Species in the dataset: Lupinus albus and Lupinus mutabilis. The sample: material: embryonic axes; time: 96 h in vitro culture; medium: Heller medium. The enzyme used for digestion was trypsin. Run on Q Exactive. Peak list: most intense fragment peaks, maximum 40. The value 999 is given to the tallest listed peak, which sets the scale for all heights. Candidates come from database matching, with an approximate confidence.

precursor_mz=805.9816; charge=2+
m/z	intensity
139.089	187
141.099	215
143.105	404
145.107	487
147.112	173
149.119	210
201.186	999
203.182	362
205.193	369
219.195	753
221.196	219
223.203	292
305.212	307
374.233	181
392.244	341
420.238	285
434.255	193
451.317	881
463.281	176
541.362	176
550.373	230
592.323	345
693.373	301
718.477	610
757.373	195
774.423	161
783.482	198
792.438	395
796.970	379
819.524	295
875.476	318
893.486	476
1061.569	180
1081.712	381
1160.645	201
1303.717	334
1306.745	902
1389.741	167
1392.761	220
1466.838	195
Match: (+304.21)-SAETVTPAVK(+304.21)
Conf.: 99%
Runners-up: none close
Modifications: an iTRAQ 8-plex tag on the N-terminus and an iTRAQ 8-plex tag on K10
Chemical formula: C57[13C]14H123N17[15N]2O22
Theoretical neutral mass: 1609.9500 Da
Intensity explained: 39%
Observed mass: 1609.949 Da
Stretches of unproven order: P7-A8
Ions assigned:
451.317 → y1
718.477 → y4
819.524 → y5
392.244 → b1
463.281 → b2
592.323 → b3
693.373 → b4
792.438 → b5
893.486 → b6
1061.569 → b8
1160.645 → b9
774.423 → b5-18
875.476 → b6-18
796.970 → prec-18^2
305.212 → intact tag